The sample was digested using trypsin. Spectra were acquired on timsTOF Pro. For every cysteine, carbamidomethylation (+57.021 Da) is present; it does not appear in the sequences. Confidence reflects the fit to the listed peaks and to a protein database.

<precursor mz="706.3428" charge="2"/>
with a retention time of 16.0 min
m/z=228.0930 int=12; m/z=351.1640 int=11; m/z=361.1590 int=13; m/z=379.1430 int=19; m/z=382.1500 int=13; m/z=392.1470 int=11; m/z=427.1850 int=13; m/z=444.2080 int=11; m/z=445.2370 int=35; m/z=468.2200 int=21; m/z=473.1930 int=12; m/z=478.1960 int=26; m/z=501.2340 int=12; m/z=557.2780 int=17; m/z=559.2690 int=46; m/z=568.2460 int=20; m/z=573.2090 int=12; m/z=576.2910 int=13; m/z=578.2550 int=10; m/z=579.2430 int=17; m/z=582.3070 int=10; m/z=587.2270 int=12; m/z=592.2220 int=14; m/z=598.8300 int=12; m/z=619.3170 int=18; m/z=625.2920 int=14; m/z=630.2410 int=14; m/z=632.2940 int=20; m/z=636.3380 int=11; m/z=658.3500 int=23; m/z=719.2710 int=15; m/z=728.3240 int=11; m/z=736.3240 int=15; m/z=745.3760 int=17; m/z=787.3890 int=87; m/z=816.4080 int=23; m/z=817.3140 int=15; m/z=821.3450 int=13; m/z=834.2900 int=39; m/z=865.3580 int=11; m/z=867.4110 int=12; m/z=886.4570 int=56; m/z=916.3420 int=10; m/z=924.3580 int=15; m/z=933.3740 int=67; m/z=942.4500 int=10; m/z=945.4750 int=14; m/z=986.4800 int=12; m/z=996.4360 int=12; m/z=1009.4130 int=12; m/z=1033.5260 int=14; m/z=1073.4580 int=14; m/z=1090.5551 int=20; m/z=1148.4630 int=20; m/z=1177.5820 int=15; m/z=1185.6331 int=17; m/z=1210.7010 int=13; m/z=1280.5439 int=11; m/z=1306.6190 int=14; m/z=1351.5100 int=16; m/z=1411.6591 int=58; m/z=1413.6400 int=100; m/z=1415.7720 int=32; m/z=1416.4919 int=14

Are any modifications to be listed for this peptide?
Nope.

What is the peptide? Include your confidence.
* FSSGFVEVNPNSK	very high, 99%

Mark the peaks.
y(4) (445.2370), b(6) (625.2920), y(6) (658.3500), b(7)-H2O (736.3240), y(7) (787.3890), y(8) (886.4570), y(9) (1033.5260), y(10) (1090.5551), y(11) (1177.5820)

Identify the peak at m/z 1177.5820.
At m/z 1177.5820: y(11), corresponding to the last 11 residues (SGFVEVNPNSK), charge 1+.

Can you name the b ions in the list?
b6.